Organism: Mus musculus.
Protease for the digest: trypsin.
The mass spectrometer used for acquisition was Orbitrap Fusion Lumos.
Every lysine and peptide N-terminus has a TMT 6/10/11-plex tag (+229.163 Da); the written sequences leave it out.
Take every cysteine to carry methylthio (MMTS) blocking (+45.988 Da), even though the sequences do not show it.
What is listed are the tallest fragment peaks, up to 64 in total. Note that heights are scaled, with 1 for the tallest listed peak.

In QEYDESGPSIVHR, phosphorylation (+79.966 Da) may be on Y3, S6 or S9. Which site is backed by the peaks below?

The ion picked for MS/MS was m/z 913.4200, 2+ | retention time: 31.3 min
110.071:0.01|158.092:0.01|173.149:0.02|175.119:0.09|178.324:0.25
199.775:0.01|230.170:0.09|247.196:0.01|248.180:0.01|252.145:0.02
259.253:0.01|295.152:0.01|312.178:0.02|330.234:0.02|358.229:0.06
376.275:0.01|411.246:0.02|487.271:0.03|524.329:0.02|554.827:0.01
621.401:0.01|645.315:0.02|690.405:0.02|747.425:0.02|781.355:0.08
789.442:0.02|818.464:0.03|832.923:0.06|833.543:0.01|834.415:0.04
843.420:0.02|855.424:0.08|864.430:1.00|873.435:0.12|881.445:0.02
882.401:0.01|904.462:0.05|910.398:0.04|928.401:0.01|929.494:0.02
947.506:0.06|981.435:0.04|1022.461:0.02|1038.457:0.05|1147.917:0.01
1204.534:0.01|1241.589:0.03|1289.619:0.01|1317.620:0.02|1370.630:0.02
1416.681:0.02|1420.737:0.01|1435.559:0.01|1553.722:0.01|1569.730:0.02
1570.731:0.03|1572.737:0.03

The ions b(6) at 981.435 and b(7) at 1038.457 fit S9 and not S6. Ion(s) b(6) at 981.435 and b(7) at 1038.457: match for S9, no match for Y3. site: S9 | peptide: QEYDESGPS[Phospho]IVHR.

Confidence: secure
Ion assignments:
  175.119 y(1)
  312.178 y(2)
  411.246 y(3)
  524.329 y(4)
  358.229 b(1)
  487.271 b(2)
  981.435 b(6)
  1038.457 b(7)
  158.092 y(1)-NH3
  295.152 y(2)-NH3
  690.405 y(6)-H3PO4
  747.425 y(7)-H3PO4
  1241.589 y(11)-H3PO4
  1370.630 y(12)-H3PO4
  1204.534 b(9)-H3PO4
  1317.620 b(10)-H3PO4
  1416.681 b(11)-H3PO4
  330.234 a(1)
  864.430 parent-H3PO4++
  110.071 immonium H
  230.170 tag ion